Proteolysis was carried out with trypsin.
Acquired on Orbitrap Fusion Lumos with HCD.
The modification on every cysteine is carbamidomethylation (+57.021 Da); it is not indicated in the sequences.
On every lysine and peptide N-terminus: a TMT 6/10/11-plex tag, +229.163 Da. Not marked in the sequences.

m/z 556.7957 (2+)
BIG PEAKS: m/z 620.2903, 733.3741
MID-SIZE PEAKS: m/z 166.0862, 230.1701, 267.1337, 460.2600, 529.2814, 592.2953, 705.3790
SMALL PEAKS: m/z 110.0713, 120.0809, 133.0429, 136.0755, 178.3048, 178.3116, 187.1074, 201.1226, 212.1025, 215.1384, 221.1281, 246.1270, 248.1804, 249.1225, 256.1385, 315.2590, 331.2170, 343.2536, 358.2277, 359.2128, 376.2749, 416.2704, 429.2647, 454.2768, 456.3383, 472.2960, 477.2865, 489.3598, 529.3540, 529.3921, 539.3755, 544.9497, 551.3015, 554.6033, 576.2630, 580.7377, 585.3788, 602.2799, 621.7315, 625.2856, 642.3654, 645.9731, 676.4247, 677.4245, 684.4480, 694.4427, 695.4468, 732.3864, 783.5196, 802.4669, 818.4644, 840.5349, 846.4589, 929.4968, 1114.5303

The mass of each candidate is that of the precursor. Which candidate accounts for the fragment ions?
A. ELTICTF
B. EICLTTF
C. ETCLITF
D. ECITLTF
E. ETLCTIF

Chosen: C (ETCLITF).

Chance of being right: 0.99
What each peak is: 120.0809 -> immonium F, 133.0429 -> immonium C(cam), 166.0862 -> y1, 215.1384 -> int(IT), 230.1701 -> intact tag, 249.1225 -> y2-18, 267.1337 -> y2, 331.2170 -> a1, 359.2128 -> b1, 460.2600 -> b2, 592.2953 -> a3, 602.2799 -> b3-18, 620.2903 -> b3, 705.3790 -> a4, 733.3741 -> b4, 818.4644 -> a5, 846.4589 -> b5, 929.4968 -> b6-18